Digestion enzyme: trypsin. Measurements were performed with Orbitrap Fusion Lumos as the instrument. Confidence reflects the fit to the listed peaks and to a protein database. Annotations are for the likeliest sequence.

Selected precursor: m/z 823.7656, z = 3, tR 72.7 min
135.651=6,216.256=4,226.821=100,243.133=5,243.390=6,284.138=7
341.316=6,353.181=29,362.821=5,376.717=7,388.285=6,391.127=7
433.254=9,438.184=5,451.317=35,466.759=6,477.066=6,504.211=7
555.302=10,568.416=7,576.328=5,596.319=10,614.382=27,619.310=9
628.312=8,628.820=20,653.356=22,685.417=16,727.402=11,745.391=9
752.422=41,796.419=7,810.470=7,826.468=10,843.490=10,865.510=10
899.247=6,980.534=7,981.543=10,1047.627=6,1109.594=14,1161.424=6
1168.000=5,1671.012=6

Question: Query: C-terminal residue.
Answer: Lysine, written K.

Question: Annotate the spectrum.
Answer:
y1 +K[TMTpro] 451.317
y2 +Y 614.382
y3 +A 685.417
y5 +GT 843.490
b3 +[TMTpro]-YNA 653.356
b4 +V 752.422
b5 +I 865.510
b6 +D 980.534
y5-NH3 826.468
internal DQM[Oxidation] 391.127
internal IDQM[Oxidation] 504.211

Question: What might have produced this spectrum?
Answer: [TMTpro]-YNAVIDQM[Oxidation]LEEGTAYK[TMTpro] (very strong, 99%)

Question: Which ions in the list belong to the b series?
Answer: b3, b4, b5 and b6.

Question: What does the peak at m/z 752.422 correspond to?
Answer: The identity of the m/z 752.422 peak is b4: the first 4 residues (YNAV), charge 1+.

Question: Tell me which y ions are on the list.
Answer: y1, y2, y3 and y5.

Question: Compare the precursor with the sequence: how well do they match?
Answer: Using the theoretical m/z of 823.7658, one obtains an error of -0.2 ppm.